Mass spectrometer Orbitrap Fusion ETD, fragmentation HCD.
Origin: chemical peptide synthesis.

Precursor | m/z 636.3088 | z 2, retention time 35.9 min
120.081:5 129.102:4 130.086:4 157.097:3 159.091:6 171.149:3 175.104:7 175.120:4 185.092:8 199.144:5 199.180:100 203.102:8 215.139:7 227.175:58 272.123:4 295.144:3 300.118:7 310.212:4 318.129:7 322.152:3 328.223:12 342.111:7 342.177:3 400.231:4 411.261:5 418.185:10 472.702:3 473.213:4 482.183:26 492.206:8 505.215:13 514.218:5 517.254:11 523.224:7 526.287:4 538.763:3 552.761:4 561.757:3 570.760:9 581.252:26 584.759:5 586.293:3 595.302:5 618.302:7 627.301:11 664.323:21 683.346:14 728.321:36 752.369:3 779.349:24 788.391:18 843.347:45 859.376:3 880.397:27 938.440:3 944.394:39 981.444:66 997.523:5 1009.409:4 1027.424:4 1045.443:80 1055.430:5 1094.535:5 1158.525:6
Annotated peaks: imm. F 120.081, internal TT-28 175.104, y1 175.120, internal TT-18 185.092, a2 199.180, internal TT 203.102, internal LT 215.139, b2 227.175, internal TTD-18 300.118, b3-18 310.212, internal TTD 318.129, y2 322.152, b3 328.223, b4-18 411.261, y3-64 418.185, y7^2 472.702, y3 482.183, y8-18^2 514.218, y4-64 517.254, y8^2 523.224, b5-18 526.287, y9-18^2 570.760, y4 581.252, precursor-18^2 627.301, y5-64 664.323, y5 728.321, y6-64 779.349, y6 843.347, y7-64 880.397, y7 944.394, y8-64 981.444, y8-18 1027.424, y8 1045.443, y9-64 1094.535, y9 1158.525
Possible peptides:
  LLTTDFVC[+57.0215]M[+15.9949]R 0.99
PTMs: carbamidomethylation on C8 and oxidation on M9; Formula: C54H90N14O17S2; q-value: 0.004; Order not fixed by the main ion series: none